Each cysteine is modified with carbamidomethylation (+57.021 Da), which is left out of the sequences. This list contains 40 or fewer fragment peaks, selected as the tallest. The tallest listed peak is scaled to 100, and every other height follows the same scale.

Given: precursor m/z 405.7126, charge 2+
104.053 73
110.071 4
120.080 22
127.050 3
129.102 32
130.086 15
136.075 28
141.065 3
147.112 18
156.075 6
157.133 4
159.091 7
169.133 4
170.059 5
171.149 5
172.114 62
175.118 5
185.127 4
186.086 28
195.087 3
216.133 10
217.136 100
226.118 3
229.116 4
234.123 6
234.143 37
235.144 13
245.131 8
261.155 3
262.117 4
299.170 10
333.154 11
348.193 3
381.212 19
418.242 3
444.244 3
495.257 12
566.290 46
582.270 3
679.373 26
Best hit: MLANFSK (0.99)
Modifications: none
Chemical formula: C36H59N9O10S
Mass error: +0.1 ppm
Explained intensity: 74%
Cleavages seen: 6 of 6
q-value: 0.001
Stretches of unproven order: none
Fragment matches: 147.112 (y1); 234.143 (y2); 381.212 (y3); 495.257 (y4); 566.290 (y5); 679.373 (y6); 245.131 (b2); 129.102 (y1-H2O); 130.086 (y1-NH3); 216.133 (y2-H2O); 217.136 (a2); 157.133 (int. LA-CO); 185.127 (int. LA); 186.086 (int. AN); 234.123 (int. NF-CO); 262.117 (int. NF); 299.170 (int. LAN); 333.154 (int. ANF); 104.053 (immonium M); 120.080 (immonium F)

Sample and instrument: Proteins were subjected to digestion with trypsin. Setup: Q Exactive, HCD.